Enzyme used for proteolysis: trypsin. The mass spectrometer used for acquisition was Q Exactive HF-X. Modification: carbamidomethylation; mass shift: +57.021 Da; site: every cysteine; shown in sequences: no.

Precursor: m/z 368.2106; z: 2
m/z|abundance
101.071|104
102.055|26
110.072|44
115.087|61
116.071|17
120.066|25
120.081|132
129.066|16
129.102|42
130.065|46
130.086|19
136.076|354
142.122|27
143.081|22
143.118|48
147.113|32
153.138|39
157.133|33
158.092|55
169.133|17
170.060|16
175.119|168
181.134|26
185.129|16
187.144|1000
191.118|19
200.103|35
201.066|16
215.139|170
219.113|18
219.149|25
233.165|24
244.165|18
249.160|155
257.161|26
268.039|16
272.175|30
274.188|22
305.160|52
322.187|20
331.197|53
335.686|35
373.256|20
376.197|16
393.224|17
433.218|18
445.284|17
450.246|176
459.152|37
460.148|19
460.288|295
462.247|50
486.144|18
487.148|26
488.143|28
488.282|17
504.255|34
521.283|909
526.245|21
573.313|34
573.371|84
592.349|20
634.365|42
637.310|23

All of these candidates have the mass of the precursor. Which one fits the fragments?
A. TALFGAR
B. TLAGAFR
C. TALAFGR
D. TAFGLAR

Selected: B, TLAGAFR.

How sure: 99%
Fragment matches: 175.12 (y1), 322.19 (y2), 393.22 (y3), 450.25 (y4), 521.28 (y5), 634.37 (y6), 215.14 (b2), 158.09 (y1-17), 305.16 (y2-17), 376.20 (y3-17), 433.22 (y4-17), 504.26 (y5-17), 187.14 (a2), 101.07 (internal AG-28), 129.07 (internal AG), 157.13 (internal LA-28), 185.13 (internal LA), 191.12 (internal AF-28), 200.10 (internal AGA), 219.11 (internal AF), 120.08 (immonium F)